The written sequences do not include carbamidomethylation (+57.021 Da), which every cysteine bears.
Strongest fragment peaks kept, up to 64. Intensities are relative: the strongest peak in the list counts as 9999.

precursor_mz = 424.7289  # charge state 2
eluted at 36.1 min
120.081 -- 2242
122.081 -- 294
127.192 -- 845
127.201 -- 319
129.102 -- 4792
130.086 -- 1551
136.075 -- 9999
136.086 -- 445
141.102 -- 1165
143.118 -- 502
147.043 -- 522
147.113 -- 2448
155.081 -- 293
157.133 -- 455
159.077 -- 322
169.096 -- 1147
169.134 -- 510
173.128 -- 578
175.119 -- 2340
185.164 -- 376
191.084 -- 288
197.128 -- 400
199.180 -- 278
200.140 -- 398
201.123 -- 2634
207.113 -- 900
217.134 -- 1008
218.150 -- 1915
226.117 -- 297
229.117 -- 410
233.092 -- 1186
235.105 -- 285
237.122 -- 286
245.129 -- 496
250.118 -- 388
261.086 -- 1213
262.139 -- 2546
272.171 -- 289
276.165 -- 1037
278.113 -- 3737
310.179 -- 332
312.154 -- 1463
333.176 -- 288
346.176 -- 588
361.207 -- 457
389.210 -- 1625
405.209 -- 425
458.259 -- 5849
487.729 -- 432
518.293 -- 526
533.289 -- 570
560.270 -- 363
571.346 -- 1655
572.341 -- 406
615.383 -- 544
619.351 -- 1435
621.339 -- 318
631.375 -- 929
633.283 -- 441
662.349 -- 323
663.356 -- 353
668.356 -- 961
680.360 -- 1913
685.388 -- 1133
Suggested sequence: YNIPVDK, probability 99%
PTMs: none
Elemental formula: C39H61N9O12
Calculated mass: 847.4440 Da
Error: -0.8 ppm
Explained intensity: 53%
Cleavages seen: 6 of 6
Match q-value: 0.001
Neutral mass: 847.443 Da
Fragment assignments: 136.075 = imm(Y); 458.259 = y4; 129.102 = y1-H2O; 278.113 = b2; 262.139 = y2; 147.113 = y1; 571.346 = y5; 130.086 = y1-NH3; 312.154 = internal PVD; 261.086 = b2-NH3; 685.388 = y6; 668.356 = y6-NH3; 169.134 = internal PV-CO; 361.207 = y3; 197.128 = internal PV; 250.118 = a2

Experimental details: Protease for the digest: trypsin. Fragmentation | HCD.